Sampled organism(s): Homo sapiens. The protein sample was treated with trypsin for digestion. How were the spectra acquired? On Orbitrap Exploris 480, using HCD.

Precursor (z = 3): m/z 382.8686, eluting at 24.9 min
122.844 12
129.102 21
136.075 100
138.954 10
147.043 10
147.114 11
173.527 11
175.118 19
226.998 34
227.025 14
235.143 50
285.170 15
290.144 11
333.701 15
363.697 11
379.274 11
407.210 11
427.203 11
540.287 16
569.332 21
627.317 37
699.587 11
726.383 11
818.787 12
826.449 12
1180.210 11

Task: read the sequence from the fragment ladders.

Precursor: m/z 382.8686; charge: 3+; neutral mass: 1145.584 Da.

The y series goes from the C-terminus, and its starting value is water plus a proton (19.018):
y1 175.118: +156.100 = R
y2 290.144: +115.026 = D
y3 427.203: +137.059 = H
y4 540.287: +113.084 = L/I
y5 627.317: +87.030 = S
y6 726.383: +99.066 = V
How far from the last y ion to MH+? 420.21 = a stretch that the mass alone does not identify

Sequence with mass gaps: <gap 420.21>VSLHDR. L stands for leucine or isoleucine, which have the same mass.

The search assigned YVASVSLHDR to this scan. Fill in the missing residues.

- YVAS: calculated 420.201, observed 420.21
Total: 1145.583 Da calculated, 1145.584 Da from the precursor.

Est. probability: 99%
What each peak is: 136.075 = Y immonium, 235.143 = a2, 627.317 = y5, 175.118 = y1, 540.287 = y4, 407.210 = y7^2, 726.383 = y6, 427.203 = y3, 363.697 = y6^2, 290.144 = y2